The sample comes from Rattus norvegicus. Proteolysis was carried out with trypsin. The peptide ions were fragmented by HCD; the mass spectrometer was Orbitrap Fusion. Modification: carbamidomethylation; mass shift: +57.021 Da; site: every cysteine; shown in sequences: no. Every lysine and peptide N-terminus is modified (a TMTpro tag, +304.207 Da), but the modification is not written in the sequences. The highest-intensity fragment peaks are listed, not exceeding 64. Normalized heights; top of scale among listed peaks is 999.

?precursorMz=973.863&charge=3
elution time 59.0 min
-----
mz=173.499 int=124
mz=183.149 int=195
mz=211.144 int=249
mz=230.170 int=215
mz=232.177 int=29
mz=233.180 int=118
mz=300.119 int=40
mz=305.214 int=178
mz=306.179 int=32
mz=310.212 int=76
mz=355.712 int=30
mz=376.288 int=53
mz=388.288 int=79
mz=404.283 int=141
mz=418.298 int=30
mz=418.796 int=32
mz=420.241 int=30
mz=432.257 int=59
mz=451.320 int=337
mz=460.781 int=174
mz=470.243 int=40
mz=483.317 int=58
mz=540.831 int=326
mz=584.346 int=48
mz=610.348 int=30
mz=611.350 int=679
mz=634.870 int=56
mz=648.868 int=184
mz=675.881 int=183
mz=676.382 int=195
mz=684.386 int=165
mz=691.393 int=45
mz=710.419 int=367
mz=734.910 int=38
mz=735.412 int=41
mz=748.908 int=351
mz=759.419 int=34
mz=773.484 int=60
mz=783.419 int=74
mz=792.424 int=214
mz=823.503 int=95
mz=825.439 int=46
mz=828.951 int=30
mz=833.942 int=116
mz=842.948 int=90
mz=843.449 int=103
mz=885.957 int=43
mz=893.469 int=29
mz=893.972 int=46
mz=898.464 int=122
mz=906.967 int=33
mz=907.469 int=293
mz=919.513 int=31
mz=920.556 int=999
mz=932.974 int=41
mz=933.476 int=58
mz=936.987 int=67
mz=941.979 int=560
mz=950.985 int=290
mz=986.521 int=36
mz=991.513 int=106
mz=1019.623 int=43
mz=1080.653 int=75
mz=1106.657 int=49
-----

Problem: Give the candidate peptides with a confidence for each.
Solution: VKEDSEAESTESVPLVCK
Probability correct: 0.99
Could also be: none in contention

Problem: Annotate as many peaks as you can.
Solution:
183.149  int(PL-CO)
211.144  int(PL)
305.214  intact tag
306.179  y2++
310.212  int(VPL)
355.712  y3++
376.288  a1
404.283  b1
418.796  b2++
451.320  y1
460.781  y5++
470.243  int(PLVC)
483.317  b3++
540.831  b4++
584.346  b5++
611.350  y2
648.868  b6++
684.386  b7++
710.419  y3
748.908  b8++
783.419  b9-H2O++
792.424  b9++
823.503  y4
833.942  b10-H2O++
842.948  b10++
843.449  b10++ iso1
898.464  b11-H2O++
907.469  b11++
920.556  y5
941.979  b12-H2O++
950.985  b12++
991.513  b13-H2O++
1019.623  y6
1080.653  b4
1106.657  y7

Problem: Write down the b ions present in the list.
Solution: b1, b2, b3, b4, b5, b6, b7, b8, b9, b10, b11 and b12.

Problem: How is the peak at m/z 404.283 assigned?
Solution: mz=404.283; ion=b1; description=the first residue (V), charge 1+